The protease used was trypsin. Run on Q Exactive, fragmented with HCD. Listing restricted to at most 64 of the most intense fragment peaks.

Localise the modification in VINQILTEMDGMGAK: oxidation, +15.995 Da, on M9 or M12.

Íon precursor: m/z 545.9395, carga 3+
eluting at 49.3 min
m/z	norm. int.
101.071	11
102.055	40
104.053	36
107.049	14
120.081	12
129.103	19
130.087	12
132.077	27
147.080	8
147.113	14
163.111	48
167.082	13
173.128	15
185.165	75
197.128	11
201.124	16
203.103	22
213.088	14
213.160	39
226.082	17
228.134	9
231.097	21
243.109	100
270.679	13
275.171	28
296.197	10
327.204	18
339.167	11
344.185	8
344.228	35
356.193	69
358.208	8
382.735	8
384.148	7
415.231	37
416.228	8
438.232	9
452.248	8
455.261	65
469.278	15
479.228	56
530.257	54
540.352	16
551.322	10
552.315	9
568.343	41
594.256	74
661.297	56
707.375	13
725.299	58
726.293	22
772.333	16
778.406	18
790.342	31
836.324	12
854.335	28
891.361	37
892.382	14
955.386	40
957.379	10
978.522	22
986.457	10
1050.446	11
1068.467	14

y5 at 479.228 and y6 at 594.256: consistent with M12, not with M9. M12 carries the modification: VINQILTEMDGM[Oxidation]GAK.

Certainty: 0.99
Peak identities: 147.113 y1, 275.171 y3, 479.228 y5, 594.256 y6, 725.299 y7, 854.335 y8, 955.386 y9, 1068.467 y10, 213.160 b2, 327.204 b3, 455.261 b4, 568.343 b5, 129.103 y1-H2O, 130.087 y1-NH3, 201.124 y2-NH3, 358.208 y4-CH4SO, 415.231 y5-CH4SO, 530.257 y6-CH4SO, 661.297 y7-CH4SO, 790.342 y8-CH4SO, 836.324 y8-H2O, 1050.446 y10-H2O, 438.232 b4-NH3, 551.322 b5-NH3, 185.165 a2, 540.352 a5, 203.103 internal TE-CO, 213.088 internal TE-H2O, 228.134 internal IN, 231.097 internal TE, 243.109 internal NQ, 356.193 internal INQ, 469.278 internal INQI, 101.071 Imm-Q, 102.055 Imm-E, 104.053 Imm-M